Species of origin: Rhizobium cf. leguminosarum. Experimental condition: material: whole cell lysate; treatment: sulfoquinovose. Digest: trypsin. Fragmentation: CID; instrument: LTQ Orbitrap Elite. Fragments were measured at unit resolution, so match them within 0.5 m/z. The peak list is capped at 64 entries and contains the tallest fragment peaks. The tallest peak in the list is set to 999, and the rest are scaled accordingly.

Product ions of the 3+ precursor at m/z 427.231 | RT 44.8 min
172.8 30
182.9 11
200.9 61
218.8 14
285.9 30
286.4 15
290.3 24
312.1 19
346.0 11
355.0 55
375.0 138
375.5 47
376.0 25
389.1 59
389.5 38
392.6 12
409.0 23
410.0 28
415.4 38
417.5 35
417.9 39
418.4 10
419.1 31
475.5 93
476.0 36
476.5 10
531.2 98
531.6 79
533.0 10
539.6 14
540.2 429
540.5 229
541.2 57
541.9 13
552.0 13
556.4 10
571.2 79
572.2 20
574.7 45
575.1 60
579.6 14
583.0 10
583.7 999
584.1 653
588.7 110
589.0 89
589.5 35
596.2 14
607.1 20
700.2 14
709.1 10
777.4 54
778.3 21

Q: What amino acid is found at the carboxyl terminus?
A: Arginine (R)

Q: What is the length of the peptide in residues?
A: Residue count: 10.

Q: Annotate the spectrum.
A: y_6(2+) (419.1); y_7(2+) +I (475.5); y_8(2+) +E (540.2); y_9(2+) +S (583.7); y_8-18(2+) (531.2)

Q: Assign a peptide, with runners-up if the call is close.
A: ISEIHEPWIR
Match confidence: 99%

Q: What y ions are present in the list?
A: y6, y7, y8 and y9.

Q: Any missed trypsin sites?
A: Missed cleavages: none.